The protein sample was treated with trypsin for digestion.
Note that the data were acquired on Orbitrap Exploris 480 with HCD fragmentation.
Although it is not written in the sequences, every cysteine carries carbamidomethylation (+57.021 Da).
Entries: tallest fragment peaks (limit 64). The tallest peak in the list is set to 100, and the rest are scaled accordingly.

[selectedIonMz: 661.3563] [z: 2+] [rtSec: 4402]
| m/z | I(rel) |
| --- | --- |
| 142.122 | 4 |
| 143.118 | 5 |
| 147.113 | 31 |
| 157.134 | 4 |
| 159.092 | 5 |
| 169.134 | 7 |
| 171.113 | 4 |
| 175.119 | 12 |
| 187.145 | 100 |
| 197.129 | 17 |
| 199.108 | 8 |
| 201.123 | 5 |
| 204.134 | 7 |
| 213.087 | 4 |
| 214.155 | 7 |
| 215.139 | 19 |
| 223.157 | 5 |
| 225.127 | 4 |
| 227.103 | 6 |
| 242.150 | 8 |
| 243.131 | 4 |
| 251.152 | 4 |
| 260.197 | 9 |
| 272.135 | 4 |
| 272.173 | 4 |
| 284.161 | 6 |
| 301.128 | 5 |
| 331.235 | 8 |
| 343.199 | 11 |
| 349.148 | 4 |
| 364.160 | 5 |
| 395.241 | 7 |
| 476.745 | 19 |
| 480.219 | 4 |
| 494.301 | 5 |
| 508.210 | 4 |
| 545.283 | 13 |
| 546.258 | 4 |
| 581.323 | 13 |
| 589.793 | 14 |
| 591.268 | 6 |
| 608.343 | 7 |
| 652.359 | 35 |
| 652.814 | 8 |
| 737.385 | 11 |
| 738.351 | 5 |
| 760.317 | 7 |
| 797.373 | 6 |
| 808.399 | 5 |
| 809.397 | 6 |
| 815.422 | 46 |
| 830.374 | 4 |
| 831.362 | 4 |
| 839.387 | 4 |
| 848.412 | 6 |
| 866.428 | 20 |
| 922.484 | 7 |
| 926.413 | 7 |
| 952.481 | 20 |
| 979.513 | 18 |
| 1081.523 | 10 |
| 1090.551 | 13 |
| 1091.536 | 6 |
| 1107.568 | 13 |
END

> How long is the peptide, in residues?
11 residues.

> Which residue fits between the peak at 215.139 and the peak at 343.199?
Spacing 128.060 -> glutamine (Q), residue mass 128.059.

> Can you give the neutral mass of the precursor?
The expression (m/z − 1.00728) × 2 evaluates to 1320.698 Da.

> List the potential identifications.
#1 TIQLEENYAIK 99%

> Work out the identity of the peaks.
147.113 is y1 | 260.197 is y2 | 331.235 is y3 | 494.301 is y4 | 608.343 is y5 | 737.385 is y6 | 866.428 is y7 | 979.513 is y8 | 1107.568 is y9 | 215.139 is b2 | 343.199 is b3 | 848.412 is y7-H2O | 1090.551 is y9-NH3 | 545.283 is y9-H2O²⁺ | 197.129 is b2-H2O | 187.145 is a2 | 214.155 is int IQ-CO | 242.150 is int IQ

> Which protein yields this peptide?
Pre-mRNA-processing factor 19 (A0A8R1WH92), residues 461 to 471.

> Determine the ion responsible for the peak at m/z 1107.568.
m/z 1107.568 is due to y9, that is, the last 9 residues (QLEENYAIK), charge 1+.

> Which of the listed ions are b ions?
b2 and b3.

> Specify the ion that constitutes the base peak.
m/z 187.145 is identified as a2, representing the first 2 residues (TI), charge 1+, minus CO.